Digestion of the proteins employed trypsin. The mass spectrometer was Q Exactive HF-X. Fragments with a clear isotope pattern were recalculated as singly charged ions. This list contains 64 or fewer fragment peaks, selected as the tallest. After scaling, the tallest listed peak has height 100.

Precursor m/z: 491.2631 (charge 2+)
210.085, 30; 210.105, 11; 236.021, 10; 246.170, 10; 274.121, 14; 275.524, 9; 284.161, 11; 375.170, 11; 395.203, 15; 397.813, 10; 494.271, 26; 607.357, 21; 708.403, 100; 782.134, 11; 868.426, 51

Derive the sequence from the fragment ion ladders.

The precursor m/z of 491.2631 at charge 2+ translates to a neutral mass of 980.512 Da.

y series (read from the C-terminus; start 19.018, water plus a proton):
y? 395.203: +376.185 = an unassigned stretch
y? 494.271: +99.068 = V
y? 607.357: +113.086 = L/I
y? 708.403: +101.046 = T
y? 868.426: +160.023 = C(+57.02)
Remainder from the last y ion to MH+: 113.09 = L/I

Series: b; read from: N-terminus; start: a proton (1.007):
b2 274.121: +273.114 = possibly C(+57.02) + L/I, or S + W (order not shown)
b3 375.170: +101.049 = T

These steps get as far as LC(cam)TLV{376.185}, leaving the gaps open. L is written for L/I.

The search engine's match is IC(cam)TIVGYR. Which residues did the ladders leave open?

GYR accounts for the 376.185 gap (calc. 376.186).
The peptide's calculated mass is 980.511 Da.

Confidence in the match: 99%
Fragment ions: 708.403 y6, 868.426 y7, 494.271 y4, 607.357 y5, 395.203 y3, 274.121 b2, 375.170 b3